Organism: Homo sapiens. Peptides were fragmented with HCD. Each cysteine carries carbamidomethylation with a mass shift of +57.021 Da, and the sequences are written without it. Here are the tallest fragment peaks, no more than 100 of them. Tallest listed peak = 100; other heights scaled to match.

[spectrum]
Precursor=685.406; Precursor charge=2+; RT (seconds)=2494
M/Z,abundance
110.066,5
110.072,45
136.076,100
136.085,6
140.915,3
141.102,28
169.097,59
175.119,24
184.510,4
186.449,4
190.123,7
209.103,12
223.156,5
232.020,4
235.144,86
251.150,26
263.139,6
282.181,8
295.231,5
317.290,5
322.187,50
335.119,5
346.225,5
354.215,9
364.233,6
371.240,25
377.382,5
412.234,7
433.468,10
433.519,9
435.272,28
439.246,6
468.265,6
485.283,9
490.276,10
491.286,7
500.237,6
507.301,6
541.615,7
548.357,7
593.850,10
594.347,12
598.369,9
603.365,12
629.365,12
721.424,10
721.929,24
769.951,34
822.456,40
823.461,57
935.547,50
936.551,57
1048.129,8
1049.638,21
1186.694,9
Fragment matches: {"175.119": "y1", "371.240": "y3", "485.283": "y4", "598.369": "y5", "822.456": "y7", "935.547": "y8", "322.187": "b3", "435.272": "b4", "548.357": "b5", "354.215": "y3-NH3", "491.286": "b9-H2O²⁺", "364.233": "int. HLI", "110.072": "imm(H)", "936.551": "y8+i"}
Top hit: IAHLIHSLNPVR
Est. probability: 99%
PTMs: none; Formula: C62H104N20O15; Protein: Probable serine carboxypeptidase CPVL (CPVL, Q9H3G5); Precursor neutral mass: 1368.797 Da